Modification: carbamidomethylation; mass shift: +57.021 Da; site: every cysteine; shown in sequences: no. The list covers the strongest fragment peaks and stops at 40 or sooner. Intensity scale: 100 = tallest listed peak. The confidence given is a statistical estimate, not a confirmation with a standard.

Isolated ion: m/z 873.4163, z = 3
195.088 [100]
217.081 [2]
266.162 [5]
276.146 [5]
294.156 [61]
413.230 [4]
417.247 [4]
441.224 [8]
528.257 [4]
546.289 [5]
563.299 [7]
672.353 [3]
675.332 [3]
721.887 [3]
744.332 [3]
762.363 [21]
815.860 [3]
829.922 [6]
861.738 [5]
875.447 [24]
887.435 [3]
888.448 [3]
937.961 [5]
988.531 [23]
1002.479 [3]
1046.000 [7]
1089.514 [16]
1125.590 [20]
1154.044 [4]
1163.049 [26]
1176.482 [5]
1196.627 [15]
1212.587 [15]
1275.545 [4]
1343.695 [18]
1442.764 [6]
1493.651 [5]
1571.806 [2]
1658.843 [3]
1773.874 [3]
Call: GHVFSSETDSEVFAHLISEELER, 99%
PTMs: none
Error: -1.0 ppm
Matched intensity: 98%
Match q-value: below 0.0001
Source protein: Glutamine--fructose-6-phosphate aminotransferase [isomerizing] (glmS, A0AAE6FX39)
Location: 115-137
Peak identities: 195.088 (b2) | 217.081 (internal SE) | 266.162 (a3) | 276.146 (b3-H2O) | 294.156 (b3) | 413.230 (a4) | 417.247 (y3) | 441.224 (b4) | 528.257 (b5) | 546.289 (y4) | 563.299 (y9^2) | 672.353 (y11^2) | 675.332 (y5) | 721.887 (y12^2) | 744.332 (b7) | 762.363 (y6) | 815.860 (b15^2) | 829.922 (y14^2) | 875.447 (y7) | 887.435 (y15^2) | 937.961 (y16^2) | 988.531 (y8) | 1002.479 (y17^2) | 1046.000 (y18^2) | 1089.514 (y19^2) | 1125.590 (y9) | 1154.044 (y20-H2O^2) | 1163.049 (y20^2) | 1176.482 (b11) | 1196.627 (y10) | 1212.587 (y21^2) | 1275.545 (b12) | 1343.695 (y11) | 1442.764 (y12) | 1493.651 (b14) | 1571.806 (y13) | 1658.843 (y14) | 1773.874 (y15)

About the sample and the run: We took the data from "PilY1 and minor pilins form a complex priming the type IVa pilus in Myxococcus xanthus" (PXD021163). Taxon: Myxococcus xanthus DK 1622. Sample details: strain: DK1622 derivative. The digesting enzyme was trypsin. Instrument for these spectra: Q Exactive.